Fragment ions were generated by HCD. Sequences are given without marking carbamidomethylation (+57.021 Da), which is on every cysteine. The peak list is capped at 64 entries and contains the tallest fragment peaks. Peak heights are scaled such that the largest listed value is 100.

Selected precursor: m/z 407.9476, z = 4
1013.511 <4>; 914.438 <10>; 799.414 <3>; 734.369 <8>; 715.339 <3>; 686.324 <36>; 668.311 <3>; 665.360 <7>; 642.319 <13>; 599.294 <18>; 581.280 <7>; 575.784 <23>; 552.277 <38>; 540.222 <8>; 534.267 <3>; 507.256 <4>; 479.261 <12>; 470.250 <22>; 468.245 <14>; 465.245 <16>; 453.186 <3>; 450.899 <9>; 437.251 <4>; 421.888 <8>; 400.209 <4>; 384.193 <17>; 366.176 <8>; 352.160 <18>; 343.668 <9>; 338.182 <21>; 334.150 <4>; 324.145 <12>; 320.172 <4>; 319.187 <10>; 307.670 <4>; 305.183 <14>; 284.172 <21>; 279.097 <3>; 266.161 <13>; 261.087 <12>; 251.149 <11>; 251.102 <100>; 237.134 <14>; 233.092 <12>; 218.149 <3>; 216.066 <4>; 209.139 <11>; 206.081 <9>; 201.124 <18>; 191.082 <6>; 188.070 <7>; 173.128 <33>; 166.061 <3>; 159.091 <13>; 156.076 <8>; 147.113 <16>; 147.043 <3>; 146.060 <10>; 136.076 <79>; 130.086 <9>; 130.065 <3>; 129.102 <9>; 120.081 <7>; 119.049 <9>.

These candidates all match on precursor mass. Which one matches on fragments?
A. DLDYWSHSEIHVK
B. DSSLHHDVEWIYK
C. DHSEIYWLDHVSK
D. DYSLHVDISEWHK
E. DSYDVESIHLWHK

Candidate D. Matched b and y ions by option: 1 for A, 1 for B, 1 for C, 17 for D and 4 for E.

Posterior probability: 99%
Peak identities:
- y1-H2O, 129.102
- y1-NH3, 130.086
- Imm-Y, 136.076
- y1, 147.113
- Imm-W, 159.091
- SL-CO internal, 173.128
- SL internal, 201.124
- HV-CO internal, 209.139
- HV internal, 237.134
- a2, 251.102
- LH internal, 251.149
- b2-H2O, 261.087
- y2-H2O, 266.161
- b2, 279.097
- y2, 284.172
- SLH-H2O internal, 320.172
- WH internal, 324.145
- SLH internal, 338.182
- y5++, 343.668
- HVD internal, 352.160
- y9+++, 384.193
- y6++, 400.209
- y10+++, 421.888
- SLHV internal, 437.251
- y11+++, 450.899
- EWH internal, 453.186
- LHVD internal, 465.245
- y3, 470.250
- y8++, 507.256
- SEWH internal, 540.222
- y9++, 575.784
- y4-H2O, 581.280
- y4, 599.294
- y5-H2O, 668.311
- y5, 686.324
- b6, 715.339
- y6, 799.414
- y7, 914.438
- y8, 1013.511